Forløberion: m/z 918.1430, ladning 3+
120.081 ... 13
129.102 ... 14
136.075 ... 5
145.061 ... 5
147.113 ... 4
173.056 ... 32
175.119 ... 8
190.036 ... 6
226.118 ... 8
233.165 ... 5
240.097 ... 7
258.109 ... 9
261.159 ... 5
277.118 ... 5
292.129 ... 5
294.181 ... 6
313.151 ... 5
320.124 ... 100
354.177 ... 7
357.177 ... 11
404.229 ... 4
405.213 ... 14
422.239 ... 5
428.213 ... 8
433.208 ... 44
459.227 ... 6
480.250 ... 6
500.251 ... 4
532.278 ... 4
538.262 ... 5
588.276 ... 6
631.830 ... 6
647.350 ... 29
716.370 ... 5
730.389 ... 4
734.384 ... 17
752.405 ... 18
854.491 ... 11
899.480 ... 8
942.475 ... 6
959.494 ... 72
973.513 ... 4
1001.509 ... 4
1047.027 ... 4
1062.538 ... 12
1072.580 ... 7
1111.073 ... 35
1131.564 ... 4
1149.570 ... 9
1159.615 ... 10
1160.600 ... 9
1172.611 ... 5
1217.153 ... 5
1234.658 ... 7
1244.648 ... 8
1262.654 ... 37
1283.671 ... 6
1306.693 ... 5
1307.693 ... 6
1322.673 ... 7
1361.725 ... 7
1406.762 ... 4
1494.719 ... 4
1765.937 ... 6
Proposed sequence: (carb)-EFLVPSREPGKFYSLPQSPQQFK
Confidence: confident, 99%
Modified residues: carbamylation on the N-terminus
Intensity explained: 69%
Backbone bonds with an ion: 16 of 22
Protein match: Aspartate--tRNA ligase, mitochondrial (DARS2, Q6PI48)
Position in protein: 225-247
Taxon: Homo sapiens
Explained peaks:
120.081 ... 13 (imm F)
129.102 ... 14 (y1-H2O)
136.075 ... 5 (imm Y)
145.061 ... 5 (a1)
147.113 ... 4 (y1)
173.056 ... 32 (b1)
175.119 ... 8 (unassigned)
190.036 ... 6 (unassigned)
226.118 ... 8 (internal-PQ)
233.165 ... 5 (internal-FL-CO)
240.097 ... 7 (unassigned)
258.109 ... 9 (unassigned)
261.159 ... 5 (internal-FL)
277.118 ... 5 (unassigned)
292.129 ... 5 (a2)
294.181 ... 6 (y2)
313.151 ... 5 (internal-PQS)
320.124 ... 100 (b2)
354.177 ... 7 (internal-PQQ)
357.177 ... 11 (unassigned)
404.229 ... 4 (y3-H2O)
405.213 ... 14 (a3)
422.239 ... 5 (y3)
428.213 ... 8 (unassigned)
433.208 ... 44 (b3)
459.227 ... 6 (unassigned)
480.250 ... 6 (y8²⁺)
500.251 ... 4 (unassigned)
532.278 ... 4 (b4)
538.262 ... 5 (internal-PQSPQ)
588.276 ... 6 (unassigned)
631.830 ... 6 (unassigned)
647.350 ... 29 (y5)
716.370 ... 5 (unassigned)
730.389 ... 4 (unassigned)
734.384 ... 17 (y6)
752.405 ... 18 (unassigned)
854.491 ... 11 (unassigned)
899.480 ... 8 (unassigned)
942.475 ... 6 (y8-NH3)
959.494 ... 72 (y8)
973.513 ... 4 (a8)
1001.509 ... 4 (b8)
1047.027 ... 4 (unassigned)
1062.538 ... 12 (y18²⁺)
1072.580 ... 7 (y9)
1111.073 ... 35 (y19²⁺)
1131.564 ... 4 (unassigned)
1149.570 ... 9 (unassigned)
1159.615 ... 10 (y10)
1160.600 ... 9 (y20²⁺)
1172.611 ... 5 (unassigned)
1217.153 ... 5 (y21²⁺)
1234.658 ... 7 (unassigned)
1244.648 ... 8 (unassigned)
1262.654 ... 37 (unassigned)
1283.671 ... 6 (b11)
1306.693 ... 5 (unassigned)
1307.693 ... 6 (unassigned)
1322.673 ... 7 (y11)
1361.725 ... 7 (unassigned)
1406.762 ... 4 (unassigned)
1494.719 ... 4 (unassigned)
1765.937 ... 6 (unassigned)

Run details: Sample organism: Homo sapiens. The sample: clinical group: histologically normal; time: adult; material: natural killer cells; extract: basic reversed-phase peptide fractionation; method: basic reversed-phase fractionation, LTQ Orbitrap Elite; fraction: 21. Protein digestion was performed with trypsin. The technique used to fragment the peptides was HCD.